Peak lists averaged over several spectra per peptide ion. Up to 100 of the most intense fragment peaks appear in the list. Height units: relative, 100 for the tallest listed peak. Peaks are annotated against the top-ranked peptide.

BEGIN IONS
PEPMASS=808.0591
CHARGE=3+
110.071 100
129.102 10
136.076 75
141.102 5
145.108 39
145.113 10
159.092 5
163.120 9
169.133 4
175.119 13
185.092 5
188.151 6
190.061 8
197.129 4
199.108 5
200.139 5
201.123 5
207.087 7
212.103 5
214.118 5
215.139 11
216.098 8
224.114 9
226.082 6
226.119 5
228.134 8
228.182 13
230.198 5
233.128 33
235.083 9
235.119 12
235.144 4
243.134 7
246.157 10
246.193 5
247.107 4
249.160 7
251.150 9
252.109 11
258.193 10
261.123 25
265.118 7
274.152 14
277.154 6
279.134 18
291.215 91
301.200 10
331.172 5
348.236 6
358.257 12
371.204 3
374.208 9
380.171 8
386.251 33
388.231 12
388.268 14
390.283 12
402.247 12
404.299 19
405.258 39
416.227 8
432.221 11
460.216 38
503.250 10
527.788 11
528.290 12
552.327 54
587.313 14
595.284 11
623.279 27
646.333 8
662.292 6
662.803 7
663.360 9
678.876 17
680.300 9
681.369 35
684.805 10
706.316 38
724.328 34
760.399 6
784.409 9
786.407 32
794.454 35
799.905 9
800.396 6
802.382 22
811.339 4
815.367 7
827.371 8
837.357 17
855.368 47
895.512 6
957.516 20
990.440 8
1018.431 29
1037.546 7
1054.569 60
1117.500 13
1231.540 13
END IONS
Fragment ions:
m/z 110.071: immonium H
m/z 136.076: immonium Y
m/z 145.108: tag ion
m/z 214.118: internal VN
m/z 215.139: internal LE-CO
m/z 224.114: internal NH-CO
m/z 233.128: internal PY-CO
m/z 235.119: internal HP
m/z 243.134: internal LE
m/z 246.157: a1
m/z 247.107: internal YT-H2O
m/z 249.160: internal YL-CO
m/z 252.109: internal NH
m/z 261.123: internal PY
m/z 265.118: internal YT
m/z 274.152: b1
m/z 277.154: internal YL
m/z 291.215: y1
m/z 331.172: b2
m/z 374.208: internal PYL
m/z 388.231: y2-NH3
m/z 405.258: y2
m/z 432.221: a3
m/z 460.216: b3
m/z 503.250: internal PYLE
m/z 527.788: y7 2+
m/z 528.290: y7 2+ isotope
m/z 552.327: y3
m/z 587.313: y8-H2O 2+
m/z 595.284: a4
m/z 623.279: b4
m/z 663.360: y4-H2O
m/z 681.369: y4
m/z 684.805: b10 2+
m/z 706.316: b5-H2O
m/z 724.328: b5
m/z 784.409: y11 2+
m/z 794.454: y5
m/z 802.382: p-NH3 3+
m/z 827.371: a6
m/z 837.357: b6-H2O
m/z 855.368: b6
m/z 957.516: y6
m/z 990.440: a7
m/z 1018.431: b7
m/z 1037.546: y7-NH3
m/z 1054.569: y7
m/z 1117.500: b8
m/z 1231.540: b9
Candidate: [iTRAQ4plex]-EGEYTMYVNHPYLEFNK[iTRAQ4plex]
Conf.: 0.99
Matched intensity: 71%

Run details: Sample species: Plasmodium falciparum. Peptide fragmentation: HCD.